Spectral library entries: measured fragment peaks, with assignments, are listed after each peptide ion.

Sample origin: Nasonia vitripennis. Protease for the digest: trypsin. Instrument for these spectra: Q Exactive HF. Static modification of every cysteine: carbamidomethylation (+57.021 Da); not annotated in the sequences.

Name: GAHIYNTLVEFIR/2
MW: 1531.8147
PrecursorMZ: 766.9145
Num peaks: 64
110.071 356 H immonium
120.081 153 F immonium
129.102 242
130.086 58
136.076 68 Y immonium
147.113 111
159.092 42
169.133 58
175.119 136 y1
187.144 70 int. TL-CO
197.129 43 int. TL-H2O
199.180 161
215.138 174 int. TL
217.136 59
219.149 68
223.155 125 int. HI-CO
227.175 249
231.088 37
238.129 36 a3
240.134 65
242.149 44
243.132 121
245.131 73
248.114 247 b3-H2O
251.121 57
251.150 122 int. HI
260.197 38
266.124 999 b3
279.116 36
301.113 53
351.212 140 a4
379.208 248 b4
435.270 64 y3
514.284 43
542.272 59 b5
564.316 56 y4
596.346 277
660.319 39
663.383 66 y5
691.334 42
702.884 128 y11^2+
749.395 38
758.392 38
774.419 48
776.466 76 y6
877.524 111
878.512 52
934.460 132
946.483 51
977.482 53
986.555 44
991.556 300 y8
1020.506 44
1047.547 67
1060.534 39
1133.628 61
1137.599 51 y9-NH3
1154.619 882 y9
1156.608 110
1176.590 51
1191.681 201
1223.612 40
1267.704 340 y10
1289.672 64
Confidence in the match: very high